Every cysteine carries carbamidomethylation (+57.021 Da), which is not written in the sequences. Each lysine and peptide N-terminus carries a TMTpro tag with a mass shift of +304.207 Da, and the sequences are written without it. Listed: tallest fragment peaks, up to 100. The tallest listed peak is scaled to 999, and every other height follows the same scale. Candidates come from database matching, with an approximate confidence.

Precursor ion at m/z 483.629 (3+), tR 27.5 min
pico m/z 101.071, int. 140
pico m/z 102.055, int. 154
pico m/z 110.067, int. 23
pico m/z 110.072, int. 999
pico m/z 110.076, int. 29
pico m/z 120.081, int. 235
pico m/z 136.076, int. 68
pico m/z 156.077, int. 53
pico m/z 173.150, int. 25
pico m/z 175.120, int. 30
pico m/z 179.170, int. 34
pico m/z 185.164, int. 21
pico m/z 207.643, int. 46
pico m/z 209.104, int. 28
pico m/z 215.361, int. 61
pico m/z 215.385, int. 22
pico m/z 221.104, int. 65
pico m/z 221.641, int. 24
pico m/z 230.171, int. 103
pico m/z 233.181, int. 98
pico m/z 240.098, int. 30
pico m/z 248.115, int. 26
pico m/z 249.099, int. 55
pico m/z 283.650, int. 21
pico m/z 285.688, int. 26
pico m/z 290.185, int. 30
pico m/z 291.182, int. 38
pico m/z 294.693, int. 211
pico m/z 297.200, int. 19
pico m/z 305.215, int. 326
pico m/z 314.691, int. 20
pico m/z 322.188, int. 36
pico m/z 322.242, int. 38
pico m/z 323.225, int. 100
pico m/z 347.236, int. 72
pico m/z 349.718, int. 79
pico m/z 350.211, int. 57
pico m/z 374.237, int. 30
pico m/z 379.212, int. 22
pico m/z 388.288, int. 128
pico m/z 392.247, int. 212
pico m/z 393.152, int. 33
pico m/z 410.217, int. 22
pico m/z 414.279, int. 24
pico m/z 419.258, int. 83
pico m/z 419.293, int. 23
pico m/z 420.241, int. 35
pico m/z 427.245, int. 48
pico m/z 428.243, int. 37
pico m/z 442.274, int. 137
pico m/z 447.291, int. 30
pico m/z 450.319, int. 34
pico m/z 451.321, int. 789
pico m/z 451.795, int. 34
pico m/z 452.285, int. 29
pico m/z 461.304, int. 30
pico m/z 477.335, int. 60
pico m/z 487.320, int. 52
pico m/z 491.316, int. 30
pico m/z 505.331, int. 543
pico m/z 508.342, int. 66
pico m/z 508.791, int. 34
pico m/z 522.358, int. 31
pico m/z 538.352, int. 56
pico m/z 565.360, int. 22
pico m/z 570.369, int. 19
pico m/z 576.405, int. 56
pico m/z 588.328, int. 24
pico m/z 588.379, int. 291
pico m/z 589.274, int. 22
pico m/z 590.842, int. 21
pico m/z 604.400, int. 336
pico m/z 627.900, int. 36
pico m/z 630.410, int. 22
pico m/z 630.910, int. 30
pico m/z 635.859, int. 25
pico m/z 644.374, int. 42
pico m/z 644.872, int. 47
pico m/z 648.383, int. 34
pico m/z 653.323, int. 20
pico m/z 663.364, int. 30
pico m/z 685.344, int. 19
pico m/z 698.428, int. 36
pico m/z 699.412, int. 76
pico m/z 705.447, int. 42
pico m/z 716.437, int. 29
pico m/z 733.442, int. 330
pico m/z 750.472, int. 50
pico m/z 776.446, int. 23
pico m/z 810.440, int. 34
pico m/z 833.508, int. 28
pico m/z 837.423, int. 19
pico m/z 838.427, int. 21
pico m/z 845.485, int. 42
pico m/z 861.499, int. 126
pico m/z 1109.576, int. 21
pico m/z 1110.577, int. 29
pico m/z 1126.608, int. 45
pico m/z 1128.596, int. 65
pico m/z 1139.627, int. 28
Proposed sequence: SLVEQHK
Chance of being right: 0.98
Mods: only the fixed ones
Intensity explained: 60%
Source protein: Nuclear mitotic apparatus protein 1 (NUMA1, Q14980)
Taxon: Homo sapiens
Observed mass: 1447.865 Da
Residues whose order the peaks leave open: none
Matched peaks: 101.071: imm Q | 102.055: imm E | 110.072: imm H | 294.693: y2^2+ | 305.215: intact tag | 350.211: y3-NH3^2+ | 392.247: b1 | 451.321: y1 | 477.335: a2 | 487.320: b2-H2O | 505.331: b2 | 570.369: y2-H2O | 576.405: a3 | 588.379: y2 | 604.400: b3 | 698.428: y3-H2O | 699.412: y3-NH3 | 705.447: a4 | 716.437: y3 | 733.442: b4 | 833.508: a5 | 845.485: y4 | 861.499: b5

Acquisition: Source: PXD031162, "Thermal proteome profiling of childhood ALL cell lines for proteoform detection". Taxonomy: Homo sapiens. Sample details: material: cells; health: childhood B cell precursor acute lymphoblastic leukemia; extract: soluble protein after heat treatment; fraction: 55. Enzyme used for proteolysis: trypsin. Tandem mass spectra were obtained on Q Exactive HF by means of HCD fragmentation.